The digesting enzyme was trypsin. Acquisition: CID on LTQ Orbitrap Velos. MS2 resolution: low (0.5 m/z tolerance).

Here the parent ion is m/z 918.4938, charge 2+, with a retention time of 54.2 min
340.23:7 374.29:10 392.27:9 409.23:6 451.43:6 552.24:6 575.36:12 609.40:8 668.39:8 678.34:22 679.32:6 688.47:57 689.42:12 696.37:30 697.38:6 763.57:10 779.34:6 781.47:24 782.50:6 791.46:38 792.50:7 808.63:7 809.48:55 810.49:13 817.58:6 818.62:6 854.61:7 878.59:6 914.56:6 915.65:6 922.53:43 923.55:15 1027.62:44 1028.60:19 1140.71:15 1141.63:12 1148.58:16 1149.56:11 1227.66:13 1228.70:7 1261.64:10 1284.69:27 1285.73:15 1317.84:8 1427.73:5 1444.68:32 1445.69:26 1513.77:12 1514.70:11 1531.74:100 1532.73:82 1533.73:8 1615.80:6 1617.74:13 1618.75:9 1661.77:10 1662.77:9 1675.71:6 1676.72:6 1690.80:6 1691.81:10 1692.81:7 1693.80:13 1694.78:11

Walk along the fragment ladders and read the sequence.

The precursor ion at m/z 918.4938 carries charge 2+, so its neutral mass is 1834.973 Da.

Here is the y series, read from the C-terminus and starting from water plus a proton (19.018):
y 575.36: +556.34 = residues left unassigned
y 688.47: +113.11 = L/I
y 817.58: +129.11 = E
y 914.56: +96.98 = P
y 1027.62: +113.06 = L/I
y 1140.71: +113.09 = L/I
y 1227.66: +86.95 = S
y 1284.69: +57.03 = G
y 1444.68: +159.99 = C(+57.02)
Remainder from the last y ion to MH+: 391.30 = S with the terminal +304.21

Beginning at a proton (1.007), read the b ions from the N-terminus:
b1 392.27: +391.26 = S with the terminal +304.21
b2 552.24: +159.97 = C(+57.02)
b3 609.40: +57.16 = G
b4 696.37: +86.97 = S
b5 809.48: +113.11 = L/I
b6 922.53: +113.05 = L/I
b8 1148.58: +226.05 = a gap that may be E + P, or L/I + L/I (this step gives no order)
b9 1261.64: +113.06 = L/I
b 1661.77: +400.13 = residues left unassigned
Remainder from the last b ion to MH+ minus water: 156.20 = R

What the steps support is [+304.2054]-SC[+57.0215]GSLLPEL[400.13]R; they leave the rest open. Leu and Ile weigh the same, so both are written L.

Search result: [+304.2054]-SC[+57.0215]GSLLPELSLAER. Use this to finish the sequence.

400.13: SLAE, 400.196 by calculation
Peptide mass: 1834.977 Da (calculated).

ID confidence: secure
Marked peaks:
575.36 → y5
688.47 → y6 +L
817.58 → y7 +E
409.23 → y7^2+
914.56 → y8 +P
1027.62 → y9 +L
1140.71 → y10 +L
1227.66 → y11 +S
1284.69 → y12 +G
1444.68 → y13 +C[+57.0215]
392.27 → b1 +[+304.2054]-S
552.24 → b2 +C[+57.0215]
609.40 → b3 +G
696.37 → b4 +S
809.48 → b5 +L
922.53 → b6 +L
1148.58 → b8 +PE
1261.64 → b9 +L
1661.77 → b13
1427.73 → y13-17
678.34 → b4-18
791.46 → b5-18
668.39 → a4
781.47 → a5
689.42 → y6 isotope
697.38 → b4 isotope
792.50 → b5-18 isotope
810.49 → b5 isotope
923.55 → b6 isotope
1028.60 → y9 isotope
1141.63 → y10 isotope
1149.56 → b8 isotope
1228.70 → y11 isotope
1285.73 → y12 isotope
1445.69 → y13 isotope
1662.77 → b13 isotope